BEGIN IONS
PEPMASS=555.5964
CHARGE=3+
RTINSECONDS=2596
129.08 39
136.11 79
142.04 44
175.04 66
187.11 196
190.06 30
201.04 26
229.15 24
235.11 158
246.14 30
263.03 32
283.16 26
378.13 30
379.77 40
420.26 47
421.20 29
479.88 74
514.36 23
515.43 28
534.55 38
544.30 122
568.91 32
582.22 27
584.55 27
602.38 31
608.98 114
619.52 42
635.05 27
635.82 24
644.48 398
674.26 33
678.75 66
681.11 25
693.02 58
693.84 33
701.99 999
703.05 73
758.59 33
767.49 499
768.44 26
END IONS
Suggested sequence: MMDAEEAERSGLVAR
Confidence: very strong
Elemental formula: C66H113N21O25S2 | Monoisotopic mass: 1663.7658 Da | Error: +0.9 ppm | Matched intensity: 71% | Precursor neutral mass: 1663.767 Da
Fragment matches:
  701.99 y13++
  767.49 y14++
  644.48 y12++
  235.11 a2
  544.30 y10++
  608.98 y11++
  479.88 y9++
  175.04 y1
  379.77 y7++
  263.03 b2
  602.38 y6
  246.14 y2
  378.13 b3
  515.43 y5
  229.15 y2-NH3

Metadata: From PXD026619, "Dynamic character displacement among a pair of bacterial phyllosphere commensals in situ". The study covers Rhizobium sp. Leaf68 and Sphingomonas sp. Leaf257. Digested with trypsin. MS2 spectra: HCD, acquired on Orbitrap Fusion. Fragments were measured at unit resolution, so match them within 0.5 m/z.